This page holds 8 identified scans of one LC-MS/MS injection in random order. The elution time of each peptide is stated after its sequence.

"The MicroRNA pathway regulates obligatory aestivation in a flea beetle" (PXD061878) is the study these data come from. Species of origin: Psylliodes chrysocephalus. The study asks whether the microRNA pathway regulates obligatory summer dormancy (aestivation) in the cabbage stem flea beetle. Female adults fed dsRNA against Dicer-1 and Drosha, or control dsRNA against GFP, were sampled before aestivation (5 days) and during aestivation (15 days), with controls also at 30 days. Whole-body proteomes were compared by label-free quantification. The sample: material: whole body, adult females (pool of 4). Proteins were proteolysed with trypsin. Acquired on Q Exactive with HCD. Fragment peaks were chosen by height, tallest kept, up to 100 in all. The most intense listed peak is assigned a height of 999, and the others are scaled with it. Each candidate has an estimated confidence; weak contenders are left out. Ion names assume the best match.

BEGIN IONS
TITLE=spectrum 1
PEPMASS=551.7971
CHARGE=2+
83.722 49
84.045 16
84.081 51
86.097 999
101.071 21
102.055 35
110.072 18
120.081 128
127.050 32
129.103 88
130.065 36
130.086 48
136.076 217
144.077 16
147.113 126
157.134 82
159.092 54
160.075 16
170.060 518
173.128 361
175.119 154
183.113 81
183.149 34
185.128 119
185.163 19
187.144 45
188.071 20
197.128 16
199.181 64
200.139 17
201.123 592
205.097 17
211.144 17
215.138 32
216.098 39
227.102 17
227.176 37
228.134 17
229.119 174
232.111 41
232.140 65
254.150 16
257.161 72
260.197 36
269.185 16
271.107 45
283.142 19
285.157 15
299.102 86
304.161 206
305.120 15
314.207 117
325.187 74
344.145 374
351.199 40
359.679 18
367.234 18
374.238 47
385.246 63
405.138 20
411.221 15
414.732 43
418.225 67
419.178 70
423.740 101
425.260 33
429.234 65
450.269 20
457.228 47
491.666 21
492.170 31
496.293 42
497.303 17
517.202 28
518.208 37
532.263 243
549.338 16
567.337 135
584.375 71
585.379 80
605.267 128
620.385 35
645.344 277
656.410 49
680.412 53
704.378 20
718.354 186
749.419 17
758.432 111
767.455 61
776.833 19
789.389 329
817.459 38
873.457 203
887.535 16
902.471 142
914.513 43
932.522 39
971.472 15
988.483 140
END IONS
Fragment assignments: 84.045 -> imm. E-H2O | 86.097 -> imm. L/I | 102.055 -> imm. E | 159.092 -> imm. W | 173.128 -> a2 | 175.119 -> y1 | 183.113 -> b2-H2O | 201.123 -> b2 | 304.161 -> y2 | 314.207 -> b3 | 359.679 -> y5(2+) | 367.234 -> b4-H2O | 385.246 -> b4 | 605.267 -> y4 | 718.354 -> y5 | 789.389 -> y6 | 902.471 -> y7
Candidates, best first:
  SLIALWDER	0.99
Apparently also in the isolation window: LDDILNWGR, 2+, precursor 551.29. Ions: 229.119 -> b2 | 232.140 -> y2 | 344.145 -> b3 | 457.228 -> b4 | 532.263 -> y4 | 645.344 -> y5 | 758.432 -> y6 | 873.457 -> y7 | 988.483 -> y8
Recorded at 57.6 min

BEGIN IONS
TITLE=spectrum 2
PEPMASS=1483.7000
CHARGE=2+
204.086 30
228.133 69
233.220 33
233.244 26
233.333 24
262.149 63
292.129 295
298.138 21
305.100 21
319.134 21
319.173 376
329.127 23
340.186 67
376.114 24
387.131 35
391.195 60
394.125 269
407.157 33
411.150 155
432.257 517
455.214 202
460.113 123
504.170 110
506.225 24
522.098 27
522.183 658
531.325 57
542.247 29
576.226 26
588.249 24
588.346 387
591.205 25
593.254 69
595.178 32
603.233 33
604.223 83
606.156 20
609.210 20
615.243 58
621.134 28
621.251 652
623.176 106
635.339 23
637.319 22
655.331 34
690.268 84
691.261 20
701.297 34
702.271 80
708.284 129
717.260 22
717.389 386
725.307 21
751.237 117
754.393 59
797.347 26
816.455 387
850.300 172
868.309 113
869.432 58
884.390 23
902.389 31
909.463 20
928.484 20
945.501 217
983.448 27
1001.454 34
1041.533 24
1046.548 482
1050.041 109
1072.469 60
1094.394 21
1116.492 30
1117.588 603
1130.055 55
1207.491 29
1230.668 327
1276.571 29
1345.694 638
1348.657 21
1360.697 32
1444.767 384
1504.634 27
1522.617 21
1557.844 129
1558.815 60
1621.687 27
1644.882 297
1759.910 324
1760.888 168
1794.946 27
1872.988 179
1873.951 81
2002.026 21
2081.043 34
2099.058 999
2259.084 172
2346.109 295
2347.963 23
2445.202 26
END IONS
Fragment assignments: 228.133 -> int QV | 262.149 -> y2 | 292.129 -> int YQ | 319.173 -> y3 | 340.186 -> int PEL | 376.114 -> b3-H2O | 387.131 -> int C(cam)PE | 391.195 -> int YQV | 394.125 -> b3 | 407.157 -> int DYQ | 432.257 -> y4 | 455.214 -> int PELD | 504.170 -> b4-H2O | 506.225 -> int DYQV | 522.183 -> b4 | 531.325 -> y5 | 542.247 -> int PELDS | 588.346 -> y6 | 593.254 -> a5 | 603.233 -> b5-H2O | 604.223 -> b5-NH3 | 621.251 -> b5 | 655.331 -> int PELDSL | 690.268 -> b6-H2O | 691.261 -> b6-NH3 | 708.284 -> b6 | 717.389 -> y7 | 816.455 -> y8 | 850.300 -> b7-H2O | 868.309 -> b7 | 928.484 -> y9-NH3 | 945.501 -> y9 | 1041.533 -> y20-NH3(2+) | 1046.548 -> y10 | 1050.041 -> y20(2+) | 1094.394 -> b9 | 1117.588 -> y11 | 1130.055 -> y21(2+) | 1207.491 -> b10 | 1230.668 -> y12 | 1345.694 -> y13 | 1444.767 -> y14 | 1504.634 -> b13-H2O | 1522.617 -> b13 | 1557.844 -> y15 | 1621.687 -> b14 | 1644.882 -> y16 | 1759.910 -> y17 | 1872.988 -> y18 | 2002.026 -> y19 | 2081.043 -> y20-H2O | 2099.058 -> y20 | 2259.084 -> y21 | 2346.109 -> y22 | 2445.202 -> y23
Candidates, best first:
  DDYQVSC(cam)PELDSLVDLATEVEGVLGSR	0.99
Recorded at 95.8 min

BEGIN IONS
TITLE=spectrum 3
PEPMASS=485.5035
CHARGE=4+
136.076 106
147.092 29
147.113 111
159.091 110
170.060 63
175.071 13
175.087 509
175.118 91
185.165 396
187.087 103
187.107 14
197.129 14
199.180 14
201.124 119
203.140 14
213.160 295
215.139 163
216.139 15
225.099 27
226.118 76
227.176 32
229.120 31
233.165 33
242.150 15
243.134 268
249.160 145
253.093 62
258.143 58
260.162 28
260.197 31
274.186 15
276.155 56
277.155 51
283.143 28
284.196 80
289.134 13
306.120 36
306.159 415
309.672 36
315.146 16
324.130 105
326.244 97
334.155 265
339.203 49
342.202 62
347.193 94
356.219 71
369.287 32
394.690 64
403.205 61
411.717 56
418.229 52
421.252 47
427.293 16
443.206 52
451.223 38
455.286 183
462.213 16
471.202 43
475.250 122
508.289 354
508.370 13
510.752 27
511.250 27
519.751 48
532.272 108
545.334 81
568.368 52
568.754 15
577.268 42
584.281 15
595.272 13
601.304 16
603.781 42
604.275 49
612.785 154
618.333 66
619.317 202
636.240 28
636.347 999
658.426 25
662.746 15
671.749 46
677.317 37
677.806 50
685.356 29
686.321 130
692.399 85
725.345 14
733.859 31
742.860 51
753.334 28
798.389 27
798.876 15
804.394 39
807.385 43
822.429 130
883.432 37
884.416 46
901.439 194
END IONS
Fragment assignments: 147.113 -> y1 | 185.165 -> a2 | 213.160 -> b2 | 258.143 -> y2-H2O | 276.155 -> y2 | 324.130 -> int ADH | 326.244 -> b3 | 342.202 -> int VIE | 347.193 -> y3 | 356.219 -> int IEI | 418.229 -> y4 | 427.293 -> a4 | 451.223 -> y10(2+) | 455.286 -> b4 | 471.202 -> int FADH | 475.250 -> y5 | 510.752 -> y11-H2O(2+) | 511.250 -> y11-H2O(2+) isotope | 519.751 -> y11(2+) | 532.272 -> y6 | 568.368 -> b5 | 568.754 -> y12-NH3(2+) | 577.268 -> y12(2+) | 603.781 -> y13-H2O(2+) | 604.275 -> y13-NH3(2+) | 612.785 -> y13(2+) | 677.317 -> y14-H2O(2+) | 677.806 -> y14-NH3(2+) | 686.321 -> y14(2+) | 733.859 -> y15-H2O(2+) | 742.860 -> y15(2+) | 798.876 -> y16-NH3(2+) | 807.385 -> y16(2+) | 883.432 -> y10-H2O | 884.416 -> y10-NH3 | 901.439 -> y10
Candidates, best first:
  LVIEIFADHPGQSGGAAEK	0.99
Apparently also in the isolation window: FWQSFVR, 2+, precursor 485.25. Ions: 175.118 -> y1 | 274.186 -> y2 | 334.155 -> b2 | 462.213 -> b3 | 508.289 -> y4 | 636.347 -> y5 | 822.429 -> y6
Recorded at 44.8 min

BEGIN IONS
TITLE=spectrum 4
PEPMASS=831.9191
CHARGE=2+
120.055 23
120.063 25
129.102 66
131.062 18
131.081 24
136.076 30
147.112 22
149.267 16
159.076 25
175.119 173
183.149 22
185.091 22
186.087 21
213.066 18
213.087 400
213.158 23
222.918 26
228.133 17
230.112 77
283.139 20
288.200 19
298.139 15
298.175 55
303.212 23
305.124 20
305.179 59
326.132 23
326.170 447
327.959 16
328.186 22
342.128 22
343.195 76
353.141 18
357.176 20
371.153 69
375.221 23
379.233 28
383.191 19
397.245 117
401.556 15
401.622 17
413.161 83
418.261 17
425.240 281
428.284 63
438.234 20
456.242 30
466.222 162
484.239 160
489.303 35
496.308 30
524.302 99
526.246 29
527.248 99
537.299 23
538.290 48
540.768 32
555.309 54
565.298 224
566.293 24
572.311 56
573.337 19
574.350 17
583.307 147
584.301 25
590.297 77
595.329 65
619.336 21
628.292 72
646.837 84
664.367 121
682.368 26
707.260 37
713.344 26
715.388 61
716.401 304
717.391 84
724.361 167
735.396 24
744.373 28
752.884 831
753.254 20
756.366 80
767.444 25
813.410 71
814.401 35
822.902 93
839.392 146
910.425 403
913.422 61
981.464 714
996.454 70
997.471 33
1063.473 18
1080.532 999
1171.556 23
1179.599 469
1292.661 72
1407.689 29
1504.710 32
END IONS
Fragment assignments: 131.081 -> a2 | 136.076 -> imm. Y | 159.076 -> b2 | 175.119 -> y1 | 185.091 -> int PD-CO | 213.087 -> int PD | 213.158 -> int LV | 228.133 -> a3 | 303.212 -> y2 | 326.170 -> int PDL | 328.186 -> int DLV | 353.141 -> b4-H2O | 357.176 -> int VAAD | 371.153 -> b4 | 425.240 -> int PDLV | 456.242 -> a5 | 466.222 -> b5-H2O | 484.239 -> b5 | 524.302 -> int PDLVV | 540.768 -> y9(2+) | 555.309 -> a6 | 565.298 -> b6-H2O | 583.307 -> b6 | 590.297 -> y10(2+) | 646.837 -> y11(2+) | 664.367 -> b7-H2O | 682.368 -> b7 | 724.361 -> y5 | 735.396 -> b8-H2O | 744.373 -> y13-NH3(2+) | 752.884 -> y13(2+) | 822.902 -> precursor-H2O(2+) | 839.392 -> y6 | 910.425 -> y7 | 981.464 -> y8 | 1080.532 -> y9 | 1179.599 -> y10 | 1292.661 -> y11 | 1407.689 -> y12
Candidates, best first:
  GTPDLVVAADEEYKR	0.99
Recorded at 32.4 min

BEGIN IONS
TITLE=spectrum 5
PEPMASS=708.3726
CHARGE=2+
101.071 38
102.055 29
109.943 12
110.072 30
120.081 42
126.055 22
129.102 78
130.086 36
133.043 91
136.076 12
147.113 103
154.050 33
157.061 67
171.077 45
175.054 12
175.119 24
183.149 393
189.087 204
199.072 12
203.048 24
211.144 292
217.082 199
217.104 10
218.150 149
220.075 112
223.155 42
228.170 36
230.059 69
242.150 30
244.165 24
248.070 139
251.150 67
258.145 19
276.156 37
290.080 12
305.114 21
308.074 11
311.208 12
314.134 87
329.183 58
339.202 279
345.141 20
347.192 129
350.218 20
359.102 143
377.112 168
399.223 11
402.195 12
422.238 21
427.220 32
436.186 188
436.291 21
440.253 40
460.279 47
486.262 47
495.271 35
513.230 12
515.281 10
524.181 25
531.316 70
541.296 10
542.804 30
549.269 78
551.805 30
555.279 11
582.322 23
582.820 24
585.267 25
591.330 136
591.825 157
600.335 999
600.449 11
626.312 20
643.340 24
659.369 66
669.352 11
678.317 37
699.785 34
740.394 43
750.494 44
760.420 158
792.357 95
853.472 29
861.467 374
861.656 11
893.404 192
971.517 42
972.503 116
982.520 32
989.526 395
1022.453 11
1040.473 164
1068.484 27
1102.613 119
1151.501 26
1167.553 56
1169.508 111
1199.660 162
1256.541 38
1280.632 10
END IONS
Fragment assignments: 101.071 -> imm. Q | 102.055 -> imm. E | 129.102 -> y1-H2O | 130.086 -> y1-NH3 | 147.113 -> y1 | 183.149 -> int PL-CO | 189.087 -> a2 | 199.072 -> b2-H2O | 211.144 -> int PL | 217.082 -> b2 | 218.150 -> y2 | 242.150 -> int LQ | 314.134 -> b3 | 329.183 -> y3-H2O | 339.202 -> int PLQ | 347.192 -> y3 | 399.223 -> a4 | 402.195 -> int TTQA | 422.238 -> y8-H2O(2+) | 427.220 -> b4 | 440.253 -> int PLQT | 460.279 -> y4 | 486.262 -> y9-H2O(2+) | 495.271 -> y9(2+) | 531.316 -> y5 | 541.296 -> int PLQTT | 542.804 -> y10-H2O(2+) | 551.805 -> y10(2+) | 555.279 -> b5 | 591.330 -> y11-H2O(2+) | 591.825 -> y11-NH3(2+) | 600.335 -> y11(2+) | 659.369 -> y6 | 669.352 -> int PLQTTQ | 760.420 -> y7 | 861.467 -> y8 | 971.517 -> y9-H2O | 972.503 -> y9-NH3 | 989.526 -> y9 | 1102.613 -> y10 | 1199.660 -> y11
Candidates, best first:
  SEPLQTTQAIEAK	0.99
Apparently also in the isolation window: C(cam)SEFTNEIC(cam)EK, 2+, precursor 708.79. Ions: 248.070 -> b2 | 276.156 -> y2 | 377.112 -> b3 | 436.186 -> y3 | 524.181 -> b4 | 549.269 -> y4 | 678.317 -> y5 | 792.357 -> y6 | 893.404 -> y7 | 1040.473 -> y8 | 1169.508 -> y9 | 1256.541 -> y10
Recorded at 24.9 min

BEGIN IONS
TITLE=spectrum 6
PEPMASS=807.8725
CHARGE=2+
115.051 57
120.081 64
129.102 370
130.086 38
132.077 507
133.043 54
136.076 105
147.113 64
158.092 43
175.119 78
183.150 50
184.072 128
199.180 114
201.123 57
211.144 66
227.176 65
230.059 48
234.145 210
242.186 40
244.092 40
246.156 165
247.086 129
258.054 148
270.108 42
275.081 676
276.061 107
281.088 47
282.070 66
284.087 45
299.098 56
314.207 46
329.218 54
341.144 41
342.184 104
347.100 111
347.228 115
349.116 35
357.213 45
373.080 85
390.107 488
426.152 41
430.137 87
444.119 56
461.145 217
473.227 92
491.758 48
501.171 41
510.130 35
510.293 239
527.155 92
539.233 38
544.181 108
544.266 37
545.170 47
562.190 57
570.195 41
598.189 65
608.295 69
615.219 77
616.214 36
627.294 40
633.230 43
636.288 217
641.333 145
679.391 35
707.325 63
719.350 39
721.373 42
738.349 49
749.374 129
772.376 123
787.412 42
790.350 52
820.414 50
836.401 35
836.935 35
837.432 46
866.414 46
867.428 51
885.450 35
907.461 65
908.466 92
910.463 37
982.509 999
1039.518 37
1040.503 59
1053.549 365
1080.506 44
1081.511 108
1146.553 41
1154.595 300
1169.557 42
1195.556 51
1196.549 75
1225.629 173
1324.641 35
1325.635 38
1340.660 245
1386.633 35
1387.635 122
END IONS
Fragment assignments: 129.102 -> y1-H2O | 130.086 -> y1-NH3 | 133.043 -> imm. C(cam) | 136.076 -> imm. Y | 147.113 -> y1 | 183.150 -> int PL-CO | 201.123 -> int IS | 211.144 -> int PL | 234.145 -> y2 | 247.086 -> a2 | 258.054 -> b2-NH3 | 275.081 -> b2 | 329.218 -> y3-H2O | 342.184 -> int PLM | 347.100 -> int C(cam)DA | 347.228 -> y3 | 373.080 -> b3-NH3 | 390.107 -> b3 | 426.152 -> int MMY | 444.119 -> b4-NH3 | 461.145 -> b4 | 473.227 -> int PLMM | 491.758 -> y8(2+) | 510.293 -> y4 | 539.233 -> int LMMY | 544.181 -> b5-H2O | 545.170 -> b5-NH3 | 562.190 -> b5 | 615.219 -> b6-H2O | 633.230 -> b6 | 636.288 -> int PLMMY | 641.333 -> y5 | 749.374 -> int PLMMYI | 772.376 -> y6 | 885.450 -> y7 | 982.509 -> y8 | 1053.549 -> y9 | 1154.595 -> y10 | 1225.629 -> y11 | 1340.660 -> y12
Candidates, best first:
  NC(cam)DATAPLMMYISK	0.99
Recorded at 58.8 min

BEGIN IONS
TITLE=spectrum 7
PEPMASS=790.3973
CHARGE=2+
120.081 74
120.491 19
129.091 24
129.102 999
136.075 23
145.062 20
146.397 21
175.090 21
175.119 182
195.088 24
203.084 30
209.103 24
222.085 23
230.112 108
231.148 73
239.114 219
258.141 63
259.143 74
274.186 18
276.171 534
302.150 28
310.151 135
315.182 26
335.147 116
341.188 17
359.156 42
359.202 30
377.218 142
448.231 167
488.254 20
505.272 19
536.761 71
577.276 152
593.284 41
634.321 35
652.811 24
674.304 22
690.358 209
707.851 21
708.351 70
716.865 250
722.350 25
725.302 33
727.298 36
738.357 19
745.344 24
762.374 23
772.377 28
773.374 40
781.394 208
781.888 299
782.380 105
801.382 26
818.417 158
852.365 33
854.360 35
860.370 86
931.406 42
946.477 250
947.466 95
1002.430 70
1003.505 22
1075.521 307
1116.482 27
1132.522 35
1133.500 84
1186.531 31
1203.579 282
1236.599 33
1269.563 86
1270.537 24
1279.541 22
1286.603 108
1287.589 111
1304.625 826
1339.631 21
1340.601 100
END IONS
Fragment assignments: 120.081 -> imm. F | 175.119 -> y1 | 230.112 -> int TQ | 259.143 -> b2-NH3 | 276.171 -> b2 | 335.147 -> y2 | 359.156 -> int TQE | 359.202 -> b3-H2O | 377.218 -> b3 | 448.231 -> y3 | 488.254 -> b4-NH3 | 505.272 -> b4 | 577.276 -> y4 | 593.284 -> y9-H2O(2+) | 634.321 -> b5 | 652.811 -> y10(2+) | 690.358 -> y5 | 707.851 -> y11-H2O(2+) | 708.351 -> y11-NH3(2+) | 716.865 -> y11(2+) | 745.344 -> b6-NH3 | 762.374 -> b6 | 781.394 -> precursor-H2O(2+) | 781.888 -> precursor-NH3(2+) | 801.382 -> y6-NH3 | 818.417 -> y6 | 946.477 -> y7 | 1003.505 -> b8 | 1075.521 -> y8 | 1203.579 -> y9 | 1286.603 -> y10-H2O | 1287.589 -> y10-NH3 | 1304.625 -> y10
Candidates, best first:
  FKTQEQQLELC(cam)R	0.99
Recorded at 23.4 min

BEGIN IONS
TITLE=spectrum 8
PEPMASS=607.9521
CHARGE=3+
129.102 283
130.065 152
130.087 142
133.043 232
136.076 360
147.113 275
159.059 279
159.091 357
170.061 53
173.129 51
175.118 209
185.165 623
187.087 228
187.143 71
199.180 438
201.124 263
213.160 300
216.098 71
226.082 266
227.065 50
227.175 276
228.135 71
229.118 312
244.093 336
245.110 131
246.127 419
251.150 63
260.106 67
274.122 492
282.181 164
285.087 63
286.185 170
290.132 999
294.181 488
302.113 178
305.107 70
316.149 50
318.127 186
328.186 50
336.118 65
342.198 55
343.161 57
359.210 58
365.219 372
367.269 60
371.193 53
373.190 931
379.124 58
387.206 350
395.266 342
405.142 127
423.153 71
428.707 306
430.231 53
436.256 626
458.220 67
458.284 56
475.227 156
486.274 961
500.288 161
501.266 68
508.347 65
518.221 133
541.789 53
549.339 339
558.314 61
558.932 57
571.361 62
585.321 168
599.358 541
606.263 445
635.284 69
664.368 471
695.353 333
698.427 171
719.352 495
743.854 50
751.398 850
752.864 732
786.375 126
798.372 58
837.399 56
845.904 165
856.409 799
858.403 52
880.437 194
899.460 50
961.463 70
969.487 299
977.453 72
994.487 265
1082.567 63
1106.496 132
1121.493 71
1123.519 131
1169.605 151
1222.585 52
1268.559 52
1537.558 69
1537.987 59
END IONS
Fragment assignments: 136.076 -> imm. Y | 159.091 -> imm. W | 175.118 -> y1 | 290.132 -> a2 | 318.127 -> b2 | 336.118 -> int DGY | 423.153 -> int DGYS | 428.707 -> y7(2+) | 475.227 -> y4 | 541.789 -> y9(2+) | 606.263 -> y5 | 695.353 -> y12(2+) | 719.352 -> y6 | 743.854 -> y13-H2O(2+) | 752.864 -> y13(2+) | 837.399 -> y14-NH3(2+) | 845.904 -> y14(2+) | 856.409 -> y7 | 969.487 -> y8 | 1082.567 -> y9 | 1169.605 -> y10
Candidates, best first:
  MWDGYSLLHIMGNER	0.99
Apparently also in the isolation window: LVC(cam)IIVENESDIAAFK, 3+, precursor 607.65. Ions: 147.113 -> y1 | 213.160 -> b2 | 294.181 -> y2 | 365.219 -> y3 | 373.190 -> b3 | 436.256 -> y4 | 486.274 -> b4 | 549.339 -> y5 | 599.358 -> b5 | 664.368 -> y6 | 698.427 -> b6 | 751.398 -> y7 | 880.437 -> y8 | 994.487 -> y9 | 1123.519 -> y10 | 1222.585 -> y11
Recorded at 64.8 min